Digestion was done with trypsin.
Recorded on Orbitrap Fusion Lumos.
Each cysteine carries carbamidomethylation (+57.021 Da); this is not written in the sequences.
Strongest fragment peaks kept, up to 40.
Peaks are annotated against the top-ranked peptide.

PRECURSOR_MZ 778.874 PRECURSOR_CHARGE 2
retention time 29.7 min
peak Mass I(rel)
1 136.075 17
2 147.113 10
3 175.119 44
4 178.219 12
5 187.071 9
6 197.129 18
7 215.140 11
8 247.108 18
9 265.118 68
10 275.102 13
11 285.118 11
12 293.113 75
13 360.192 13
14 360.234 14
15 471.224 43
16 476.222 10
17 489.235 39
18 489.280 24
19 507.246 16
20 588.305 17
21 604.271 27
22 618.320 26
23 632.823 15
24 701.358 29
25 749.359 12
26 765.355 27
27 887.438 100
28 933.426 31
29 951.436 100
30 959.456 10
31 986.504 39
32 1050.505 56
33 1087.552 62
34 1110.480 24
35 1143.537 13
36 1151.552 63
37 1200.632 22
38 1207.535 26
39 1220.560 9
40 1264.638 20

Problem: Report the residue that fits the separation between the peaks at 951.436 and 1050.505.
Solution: A difference of 99.069 is observed; it matches valine (V), residue mass 99.068.

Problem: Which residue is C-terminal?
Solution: Arginine, symbol R.

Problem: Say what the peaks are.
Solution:
y1	175.119
y3	360.234
y4	489.280
y5	618.320
y6	765.355
y7	951.436
y7^2+	476.222
y8	1050.505
y9	1151.552
y10	1264.638
y10^2+	632.823
b2	293.113
b4	507.246
y6-CH4SO	701.358
y7-CH4SO	887.438
y7-H2O	933.426
y8-CH4SO	986.504
y9-CH4SO	1087.552
y10-CH4SO	1200.632
b2-H2O	275.102
b4-H2O	489.235
b5-H2O	588.305
a2	265.118
EG internal	187.071
LT-H2O internal	197.129
LT internal	215.140
imm. Y	136.075

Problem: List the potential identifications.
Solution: EYLTVWM(ox)EEGKR (very high)